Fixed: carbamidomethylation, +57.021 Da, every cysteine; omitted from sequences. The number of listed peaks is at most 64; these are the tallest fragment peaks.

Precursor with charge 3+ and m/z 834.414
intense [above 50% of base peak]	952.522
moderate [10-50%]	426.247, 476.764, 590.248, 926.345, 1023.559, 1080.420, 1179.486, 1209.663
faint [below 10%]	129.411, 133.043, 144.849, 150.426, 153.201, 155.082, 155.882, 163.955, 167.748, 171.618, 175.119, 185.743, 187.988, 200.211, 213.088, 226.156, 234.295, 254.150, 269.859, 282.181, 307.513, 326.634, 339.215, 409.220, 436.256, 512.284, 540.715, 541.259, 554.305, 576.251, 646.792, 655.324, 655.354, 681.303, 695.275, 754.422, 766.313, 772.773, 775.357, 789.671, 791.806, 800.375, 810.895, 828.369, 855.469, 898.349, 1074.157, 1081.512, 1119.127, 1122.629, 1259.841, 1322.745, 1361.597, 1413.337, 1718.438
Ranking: {"RLS(ph)EEACPGVLSVAPTVTQPPGR": "99%"}
Formula: C103H174N31O37PS; Intensity explained: 77%; Observed mass: 2500.220 Da; Residues the ladder does not order: R1-E5, P8-G9, P20-G22
Peak assignments: 952.522 y9; 926.345 b7; 1023.559 y10; 426.247 y4; 1080.420 b9; 1179.486 b10; 476.764 y9(2+); 590.248 b10(2+); 1209.663 y12; 540.715 b9(2+); 655.354 y6; 409.220 y4-NH3; 254.150 internal PGV; 828.369 b7-H3PO4; 766.313 b6; 1122.629 y11; 681.303 b12-H2O(2+); 1322.745 y13; 155.082 internal PG; 855.469 y8; 1081.512 b10-H3PO4; 1361.597 b12-H2O; 541.259 b10-H3PO4(2+); 512.284 y10(2+); 646.792 b11(2+); 175.119 y1; 695.275 b5; 754.422 y7; 554.305 y5; 133.043 imm. C(cam); 339.215 b3-H3PO4; 898.349 a7; 775.357 b14(2+)

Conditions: The sample was prepared from Mus musculus. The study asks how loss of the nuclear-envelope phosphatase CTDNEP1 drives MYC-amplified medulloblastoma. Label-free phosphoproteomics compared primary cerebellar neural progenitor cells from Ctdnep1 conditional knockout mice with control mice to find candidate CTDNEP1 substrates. The sample: material: cerebellar neural progenitor cells (primary culture); extract: phosphopeptides. enzyme=trypsin. The measurements were made on LTQ Orbitrap Elite.